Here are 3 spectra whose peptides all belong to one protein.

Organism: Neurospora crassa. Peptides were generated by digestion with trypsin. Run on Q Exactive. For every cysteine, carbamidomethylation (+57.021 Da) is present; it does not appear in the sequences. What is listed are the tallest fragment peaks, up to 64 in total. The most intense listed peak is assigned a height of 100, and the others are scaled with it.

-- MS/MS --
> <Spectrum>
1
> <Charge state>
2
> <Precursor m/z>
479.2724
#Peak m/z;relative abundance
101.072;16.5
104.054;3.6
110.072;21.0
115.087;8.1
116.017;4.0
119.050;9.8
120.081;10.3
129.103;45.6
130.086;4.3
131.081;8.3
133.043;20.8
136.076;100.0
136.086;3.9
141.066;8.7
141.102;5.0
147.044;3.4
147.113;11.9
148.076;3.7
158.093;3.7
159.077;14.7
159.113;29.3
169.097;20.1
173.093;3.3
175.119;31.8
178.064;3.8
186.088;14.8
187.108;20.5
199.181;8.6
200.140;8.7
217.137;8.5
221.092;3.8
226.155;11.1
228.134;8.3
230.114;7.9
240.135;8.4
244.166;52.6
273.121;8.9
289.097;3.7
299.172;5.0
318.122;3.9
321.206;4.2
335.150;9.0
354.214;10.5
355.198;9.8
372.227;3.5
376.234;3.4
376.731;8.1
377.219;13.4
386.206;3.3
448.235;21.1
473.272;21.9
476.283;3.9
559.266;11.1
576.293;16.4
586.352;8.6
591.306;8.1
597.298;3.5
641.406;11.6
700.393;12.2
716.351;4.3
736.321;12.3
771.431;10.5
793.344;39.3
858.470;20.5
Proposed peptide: VSANITQPK [almost certain]
Peak labels: 147.113 [y1 +K], 244.166 [y2 +P], 372.227 [y3 +Q], 473.272 [y4 +T], 586.352 [y5 +I], 700.393 [y6 +N], 771.431 [y7 +A], 858.470 [y8 +S], 187.108 [b2 +VS], 129.103 [y1-18], 130.086 [y1-17], 226.155 [y2-18], 354.214 [y3-18], 355.198 [y3-17], 228.134 [y4-18(2+)], 377.219 [y7-18(2+)], 169.097 [b2-18], 240.135 [b3-18], 159.113 [a2], 273.121 [SAN internal], 299.172 [ANI internal], 386.206 [SANI internal], 101.072 [immonium Q]

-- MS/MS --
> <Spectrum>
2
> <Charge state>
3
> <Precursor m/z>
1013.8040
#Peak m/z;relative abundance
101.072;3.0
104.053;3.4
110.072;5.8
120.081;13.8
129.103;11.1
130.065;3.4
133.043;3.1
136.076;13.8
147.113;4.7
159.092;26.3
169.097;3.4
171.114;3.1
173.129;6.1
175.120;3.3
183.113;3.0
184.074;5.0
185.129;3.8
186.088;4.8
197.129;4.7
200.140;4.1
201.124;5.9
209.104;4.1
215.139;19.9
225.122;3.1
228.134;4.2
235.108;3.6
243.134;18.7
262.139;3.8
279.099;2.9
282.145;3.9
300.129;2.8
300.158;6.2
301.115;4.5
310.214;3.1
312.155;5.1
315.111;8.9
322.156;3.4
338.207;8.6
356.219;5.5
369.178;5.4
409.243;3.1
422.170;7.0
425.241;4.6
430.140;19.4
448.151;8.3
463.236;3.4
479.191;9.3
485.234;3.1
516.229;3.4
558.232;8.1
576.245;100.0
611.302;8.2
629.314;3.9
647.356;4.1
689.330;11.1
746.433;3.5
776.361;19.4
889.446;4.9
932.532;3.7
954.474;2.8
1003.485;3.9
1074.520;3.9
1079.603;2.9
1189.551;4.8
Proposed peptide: EIIADSIETVMNGQWYDANISLPGCDK [almost certain]
Peak labels: 147.113 [y1 +K], 262.139 [y2 +D], 422.170 [y3 +C], 479.191 [y4 +G], 576.245 [y5 +P], 689.330 [y6 +L], 776.361 [y7 +S], 889.446 [y8 +I], 1003.485 [y9 +N], 1074.520 [y10 +A], 1189.551 [y11 +D], 243.134 [b2 +EI], 356.219 [b3 +I], 629.314 [b6 +ADS], 129.103 [y1-18], 558.232 [y5-18], 225.122 [b2-18], 338.207 [b3-18], 409.243 [b4-18], 611.302 [b6-18], 954.474 [b9-18], 215.139 [a2], 173.129 [SI-28 internal], 183.113 [SI-18 internal], 185.129 [IA internal], 186.088 [GQ internal], 200.140 [NI-28 internal], 201.124 [SI internal], 228.134 [NI internal], 279.099 [YD internal], 300.129 [NGQ internal], 300.158 [IAD internal], 301.115 [DAN internal], 315.111 [PGC internal], 430.140 [PGCD internal], 101.072 [immonium Q], 104.053 [immonium M], 133.043 [immonium C(cam)], 136.076 [immonium Y], 159.092 [immonium W]

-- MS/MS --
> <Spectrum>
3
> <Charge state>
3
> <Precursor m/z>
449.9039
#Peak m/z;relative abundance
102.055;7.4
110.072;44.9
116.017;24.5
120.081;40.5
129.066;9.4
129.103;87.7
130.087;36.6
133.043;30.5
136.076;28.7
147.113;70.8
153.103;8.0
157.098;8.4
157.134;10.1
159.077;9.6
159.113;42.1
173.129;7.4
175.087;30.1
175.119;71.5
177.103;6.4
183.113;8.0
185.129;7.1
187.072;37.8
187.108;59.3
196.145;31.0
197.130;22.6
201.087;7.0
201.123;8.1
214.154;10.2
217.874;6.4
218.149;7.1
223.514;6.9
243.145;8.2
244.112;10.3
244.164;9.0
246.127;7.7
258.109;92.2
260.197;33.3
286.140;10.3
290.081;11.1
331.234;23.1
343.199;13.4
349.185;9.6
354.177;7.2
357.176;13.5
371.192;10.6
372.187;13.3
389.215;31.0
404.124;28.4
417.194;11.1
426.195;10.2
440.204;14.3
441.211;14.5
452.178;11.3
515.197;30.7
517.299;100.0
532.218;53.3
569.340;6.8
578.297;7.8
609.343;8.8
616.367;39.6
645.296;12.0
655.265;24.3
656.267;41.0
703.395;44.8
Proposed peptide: KNECLSVGEAIK [almost certain]
Peak labels: 147.113 [y1 +K], 260.197 [y2 +I], 331.234 [y3 +A], 517.299 [y5 +GE], 616.367 [y6 +V], 703.395 [y7 +S], 243.145 [b2 +KN], 372.187 [b3 +E], 532.218 [b4 +C], 645.296 [b5 +L], 129.103 [y1-18], 130.087 [y1-17], 343.199 [y7-18(2+)], 354.177 [b3-18], 515.197 [b4-17], 258.109 [GEA internal], 286.140 [VGE internal], 357.176 [VGEA internal], 371.192 [GEAI internal], 404.124 [NEC internal], 102.055 [immonium E], 133.043 [immonium C(cam)]

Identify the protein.
dihydroxy-acid dehydratase (NCU04579, Q1K658).

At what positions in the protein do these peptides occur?
VSANITQPK (42-50), EIIADSIETVMNGQWYDANISLPGCDK (135-161), KNECLSVGEAIK (266-277).

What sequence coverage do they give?
Coverage: 48 of 596 residues, 8%.